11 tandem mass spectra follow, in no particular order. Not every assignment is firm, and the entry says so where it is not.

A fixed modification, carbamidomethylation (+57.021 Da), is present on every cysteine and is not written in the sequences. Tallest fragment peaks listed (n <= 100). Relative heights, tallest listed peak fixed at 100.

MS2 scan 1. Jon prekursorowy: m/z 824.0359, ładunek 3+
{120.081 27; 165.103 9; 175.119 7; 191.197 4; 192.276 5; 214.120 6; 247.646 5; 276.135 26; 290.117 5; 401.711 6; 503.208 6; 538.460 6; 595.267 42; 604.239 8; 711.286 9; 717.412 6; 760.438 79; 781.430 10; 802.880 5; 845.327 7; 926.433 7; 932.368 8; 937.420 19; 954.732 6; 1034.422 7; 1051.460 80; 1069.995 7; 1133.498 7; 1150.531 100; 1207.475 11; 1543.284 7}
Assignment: FQSGDEQETNAIVNLNDCPYR
Confidence in the match: very likely, 90%
Lower-ranked matches: -
Monoisotopic mass: 2469.0867 Da | Share of listed intensity explained: 60% | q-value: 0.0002
Identified fragments: y9 1150.531 | y8 1051.460 | y4 595.267 | F immonium 120.081 | b2 276.135 | y7 937.420 | b11 1207.475 | y1 175.119 | y9-NH3 1133.498 | internal VN 214.120

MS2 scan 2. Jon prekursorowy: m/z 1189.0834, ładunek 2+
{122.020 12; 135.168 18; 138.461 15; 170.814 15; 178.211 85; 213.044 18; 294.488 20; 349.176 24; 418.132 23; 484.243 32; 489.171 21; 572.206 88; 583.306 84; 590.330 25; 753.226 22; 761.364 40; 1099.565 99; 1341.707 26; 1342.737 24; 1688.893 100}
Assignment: [+42.0106]-MEDATVPLHLEPIQPSEVSDK
Confidence in the match: very likely, 90%
Lower-ranked matches: -
Monoisotopic mass: 2376.1519 Da | Share of listed intensity explained: 53% | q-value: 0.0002
Identified fragments: y15 1688.893 | y10 1099.565 | b5-H2O 572.206 | y7 761.364 | y12 1341.707 | y3 349.176 | b3 418.132 | b4 489.171

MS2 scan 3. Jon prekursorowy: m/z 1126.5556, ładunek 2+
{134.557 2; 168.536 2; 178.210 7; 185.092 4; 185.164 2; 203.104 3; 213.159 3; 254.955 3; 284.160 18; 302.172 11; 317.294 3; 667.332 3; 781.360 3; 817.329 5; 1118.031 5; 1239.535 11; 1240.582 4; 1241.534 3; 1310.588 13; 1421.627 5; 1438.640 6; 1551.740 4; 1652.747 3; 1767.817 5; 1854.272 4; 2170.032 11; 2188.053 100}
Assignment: TTVLANTLQASEQNNYDEIK
Confidence in the match: very likely, 90%
Lower-ranked matches: -
Monoisotopic mass: 2251.0968 Da | Share of listed intensity explained: 37% | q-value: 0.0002
Identified fragments: b3-H2O 284.160 | y11 1310.588 | b3 302.172 | y10 1239.535 | y12 1438.640 | y12-NH3 1421.627 | p-NH3^2 1118.031 | y13 1551.740 | b2-H2O 185.092 | y14 1652.747 | y5 667.332 | b2 203.104 | y6 781.360

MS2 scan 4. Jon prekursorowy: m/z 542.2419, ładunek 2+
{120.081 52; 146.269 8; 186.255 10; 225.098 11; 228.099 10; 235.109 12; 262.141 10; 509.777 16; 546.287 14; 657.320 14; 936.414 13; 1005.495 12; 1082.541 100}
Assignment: FDM[+15.9949]QGNIDK
Confidence in the match: very likely, 90%
Lower-ranked matches: -
Monoisotopic mass: 1082.4703 Da | Share of listed intensity explained: 41% | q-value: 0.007
Identified fragments: F immonium 120.081 | y6-NH3 657.320 | y5 546.287 | y8 936.414 | a2 235.109 | y2 262.141

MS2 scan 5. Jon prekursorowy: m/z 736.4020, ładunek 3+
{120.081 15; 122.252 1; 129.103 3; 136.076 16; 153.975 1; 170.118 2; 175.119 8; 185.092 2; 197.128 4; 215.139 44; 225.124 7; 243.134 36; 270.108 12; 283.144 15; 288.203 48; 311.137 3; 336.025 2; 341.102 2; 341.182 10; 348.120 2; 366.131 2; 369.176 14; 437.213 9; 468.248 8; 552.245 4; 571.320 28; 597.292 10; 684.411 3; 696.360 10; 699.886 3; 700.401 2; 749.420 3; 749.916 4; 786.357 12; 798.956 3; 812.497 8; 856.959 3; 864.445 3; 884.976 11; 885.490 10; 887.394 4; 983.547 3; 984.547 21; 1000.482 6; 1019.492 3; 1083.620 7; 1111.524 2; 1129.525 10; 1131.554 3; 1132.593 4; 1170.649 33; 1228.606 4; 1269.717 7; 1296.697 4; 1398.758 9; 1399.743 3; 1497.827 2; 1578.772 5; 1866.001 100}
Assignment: EIVPGDVVEVSVGDKIPADIR
Confidence in the match: near certain, 99%
Lower-ranked matches: -
Monoisotopic mass: 2206.1845 Da | Share of listed intensity explained: 70% | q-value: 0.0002
Identified fragments: y18 1866.001 | y2 288.203 | a2 215.139 | b2 243.134 | y11 1170.649 | y5 571.320 | y9 984.547 | internal VPGD 369.176 | internal PGD 270.108 | y17^2 884.976 | internal PGDVVE 597.292 | y13 1398.758 | y7 812.497 | internal PGDVV 468.248 | y1 175.119 | b2-H2O 225.124 | y12 1269.717 | y10 1083.620 | internal VP 197.128 | y14^2 M+1 749.916 | y14^2 749.420 | y6 684.411 | y15^2 798.956 | y13^2 699.886 | y14 1497.827

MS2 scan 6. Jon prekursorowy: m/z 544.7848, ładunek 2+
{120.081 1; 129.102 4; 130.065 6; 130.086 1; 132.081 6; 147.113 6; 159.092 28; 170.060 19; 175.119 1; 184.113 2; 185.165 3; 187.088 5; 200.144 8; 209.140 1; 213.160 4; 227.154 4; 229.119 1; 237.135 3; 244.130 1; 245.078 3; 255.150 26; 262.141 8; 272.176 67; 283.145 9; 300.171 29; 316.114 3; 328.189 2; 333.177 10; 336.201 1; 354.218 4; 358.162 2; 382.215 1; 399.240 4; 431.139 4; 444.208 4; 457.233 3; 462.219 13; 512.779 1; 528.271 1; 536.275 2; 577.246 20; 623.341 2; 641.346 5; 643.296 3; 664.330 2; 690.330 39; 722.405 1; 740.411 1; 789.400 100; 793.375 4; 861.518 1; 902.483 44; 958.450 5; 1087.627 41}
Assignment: WLVIDEADK
Confidence in the match: near certain, 99%
Lower-ranked matches: -
Monoisotopic mass: 1087.5550 Da | Share of listed intensity explained: 71% | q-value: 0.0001
Identified fragments: y7 789.400 | a2 272.176 | y8 902.483 | y6 690.330 | b2 300.171 | W immonium 159.092 | y5 577.246 | y4 462.219 | y3 333.177 | y2 262.141 | y1 147.113 | y1-H2O 129.102 | y4-H2O 444.208 | internal DEAD 431.139 | b3 399.240 | internal LV 213.160 | internal LV-CO 185.165 | internal DEA 316.114 | internal DE 245.078 | internal VIDE 457.233 | internal VID 328.189 | p-NH3^2 536.275 | internal IDE 358.162 | y1-NH3 130.086 | internal ID 229.119 | y2-H2O 244.130

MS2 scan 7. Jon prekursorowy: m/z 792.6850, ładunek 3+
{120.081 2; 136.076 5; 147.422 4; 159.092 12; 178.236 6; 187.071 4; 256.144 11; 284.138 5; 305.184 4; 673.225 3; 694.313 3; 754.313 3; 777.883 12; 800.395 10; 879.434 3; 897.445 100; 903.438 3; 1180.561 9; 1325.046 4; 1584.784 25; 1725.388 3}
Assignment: GESTDGSGVEYNPWPSFNFTGK
Confidence in the match: toss-up, 60%
Lower-ranked matches: other - toss-up, 40%
Identified fragments: y8 897.445 | W immonium 159.092 | internal PW-CO 256.144 | y7 800.395 | y10 1180.561 | internal PW 284.138 | Y immonium 136.076 | y3 305.184 | b2 187.071 | y8-H2O 879.434 | F immonium 120.081

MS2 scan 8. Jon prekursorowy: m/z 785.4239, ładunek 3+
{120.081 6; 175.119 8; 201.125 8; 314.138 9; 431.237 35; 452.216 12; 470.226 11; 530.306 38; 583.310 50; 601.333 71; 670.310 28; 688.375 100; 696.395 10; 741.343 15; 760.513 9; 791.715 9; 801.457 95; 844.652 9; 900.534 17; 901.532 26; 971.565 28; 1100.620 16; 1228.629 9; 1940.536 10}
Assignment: ISEATVLPESVQEAVLSAVGQAR
Confidence in the match: very likely, 90%
Lower-ranked matches: -
Monoisotopic mass: 2353.2489 Da | Share of listed intensity explained: 69% | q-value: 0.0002
Identified fragments: y7 688.375 | y8 801.457 | b6-H2O 583.310 | y5 530.306 | y4 431.237 | y10 971.565 | internal PESVQE 670.310 | y9 900.534 | y11 1100.620 | b7-H2O 696.395 | y1 175.119 | b2 201.125

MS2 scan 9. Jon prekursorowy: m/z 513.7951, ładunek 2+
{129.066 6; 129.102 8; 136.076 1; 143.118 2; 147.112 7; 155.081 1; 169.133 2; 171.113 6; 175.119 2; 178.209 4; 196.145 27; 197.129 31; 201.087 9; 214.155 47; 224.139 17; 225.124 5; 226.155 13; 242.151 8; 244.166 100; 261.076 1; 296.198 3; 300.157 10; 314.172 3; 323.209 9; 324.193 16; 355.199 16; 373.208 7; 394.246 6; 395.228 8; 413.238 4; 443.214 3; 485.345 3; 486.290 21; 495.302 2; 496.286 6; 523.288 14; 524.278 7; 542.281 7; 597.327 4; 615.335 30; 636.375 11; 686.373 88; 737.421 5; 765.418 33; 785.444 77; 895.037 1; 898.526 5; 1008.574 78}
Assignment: QIVAELEPK
Confidence in the match: near certain, 99%
Lower-ranked matches: -
Monoisotopic mass: 1025.5757 Da | Share of listed intensity explained: 76% | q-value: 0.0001
Identified fragments: y2 244.166 | y6 686.373 | y7 785.444 | a2 214.155 | b7-H2O 765.418 | y5 615.335 | y4 486.290 | b2-H2O 224.139 | b3-NH3 324.193 | y3-H2O 355.199 | b5-H2O 523.288 | y2-H2O 226.155 | b6-H2O 636.375 | internal VAE 300.157 | b3-H2O 323.209 | internal AE 201.087 | b2 242.151 | y1-H2O 129.102 | b4-NH3 395.228 | y1 147.112 | y3 373.208 | b4-H2O 394.246 | internal VA 171.113 | b2-NH3 225.124 | y8 898.526 | internal IVAE 413.238 | y5-H2O 597.327 | internal AELE 443.214 | internal AEL 314.172 | internal VA-CO 143.118

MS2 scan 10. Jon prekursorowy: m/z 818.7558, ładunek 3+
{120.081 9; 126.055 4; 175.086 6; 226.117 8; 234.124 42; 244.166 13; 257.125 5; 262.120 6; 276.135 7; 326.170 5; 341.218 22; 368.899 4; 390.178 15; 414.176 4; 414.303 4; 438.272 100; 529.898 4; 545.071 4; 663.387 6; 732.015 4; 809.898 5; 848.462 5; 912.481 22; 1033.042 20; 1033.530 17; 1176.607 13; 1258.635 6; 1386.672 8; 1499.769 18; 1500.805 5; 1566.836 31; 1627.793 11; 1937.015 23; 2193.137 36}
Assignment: NFQQIQEGPRPAEAPQPQPPPK
Confidence in the match: very likely, 90%
Lower-ranked matches: -
Monoisotopic mass: 2453.2452 Da | Share of listed intensity explained: 74% | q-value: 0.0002
Identified fragments: y4 438.272 | a2 234.124 | y20 2193.137 | y15 1566.836 | y18 1937.015 | y17^2 912.481 | y3 341.218 | y19^2 1033.042 | b3 390.178 | y2 244.166 | F immonium 120.081 | internal PQ 226.117 | internal FQ 276.135 | b2 262.120 | y6 663.387 | internal QQ 257.125

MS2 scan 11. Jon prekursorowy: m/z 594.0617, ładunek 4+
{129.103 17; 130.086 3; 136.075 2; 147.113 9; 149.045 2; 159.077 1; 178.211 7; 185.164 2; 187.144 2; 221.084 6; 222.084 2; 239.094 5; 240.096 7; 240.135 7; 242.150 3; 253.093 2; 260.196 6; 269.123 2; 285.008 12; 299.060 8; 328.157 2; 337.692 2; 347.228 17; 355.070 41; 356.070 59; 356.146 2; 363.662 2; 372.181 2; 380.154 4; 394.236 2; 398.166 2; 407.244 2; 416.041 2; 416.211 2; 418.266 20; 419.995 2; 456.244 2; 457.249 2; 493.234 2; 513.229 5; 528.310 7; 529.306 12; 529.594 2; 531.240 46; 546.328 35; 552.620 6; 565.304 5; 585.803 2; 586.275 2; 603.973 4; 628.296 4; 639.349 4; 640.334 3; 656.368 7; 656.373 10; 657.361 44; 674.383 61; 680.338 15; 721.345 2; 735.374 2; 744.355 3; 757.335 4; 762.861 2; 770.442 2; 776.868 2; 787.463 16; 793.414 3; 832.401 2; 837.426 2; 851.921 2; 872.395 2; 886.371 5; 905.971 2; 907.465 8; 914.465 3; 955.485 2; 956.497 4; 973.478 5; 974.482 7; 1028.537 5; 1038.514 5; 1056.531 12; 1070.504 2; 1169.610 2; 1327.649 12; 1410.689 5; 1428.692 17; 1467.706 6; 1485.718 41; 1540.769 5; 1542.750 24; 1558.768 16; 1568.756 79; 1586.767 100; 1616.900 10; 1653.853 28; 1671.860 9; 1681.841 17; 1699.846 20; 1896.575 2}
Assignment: KESADPEEIRTATGTLQQASLK
Confidence in the match: near certain, 99%
Lower-ranked matches: -
Monoisotopic mass: 2372.2183 Da | Share of listed intensity explained: 65% | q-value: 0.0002
Identified fragments: b15 1586.767 | b15-H2O 1568.756 | y6 674.383 | b5 531.240 | y6-NH3 657.361 | b14 1485.718 | y5 546.328 | b16 1699.846 | y4 418.266 | b13 1428.692 | y1-H2O 129.103 | y3 347.228 | b16-H2O 1681.841 | y7 787.463 | a15 1558.768 | y5-NH3 529.306 | b12 1327.649 | y6-H2O 656.373 | y15 1616.900 | a16 1671.860 | y1 147.113 | b2-H2O 240.135 | y5-H2O 528.310 | y2 260.196 | b14-H2O 1467.706 | b13-H2O 1410.689 | b8 886.371 | b5-H2O 513.229 | b7 757.335 | b6 628.296 | b17^2 914.465 | y1-NH3 130.086 | internal LQ 242.150 | y6^2 337.692 | y7^2 394.236 | y7-NH3 770.442 | b15^3 529.594 | b4 416.211 | internal PEE 356.146 | internal SA 159.077

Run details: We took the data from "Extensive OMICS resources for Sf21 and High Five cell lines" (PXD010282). The study covers Spodoptera frugiperda and Trichoplusia ni. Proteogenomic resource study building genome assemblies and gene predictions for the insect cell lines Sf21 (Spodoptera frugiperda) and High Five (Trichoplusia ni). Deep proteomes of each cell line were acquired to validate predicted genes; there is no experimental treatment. The protease here was trypsin. Charge deconvolution was applied to those fragments whose charge was readable.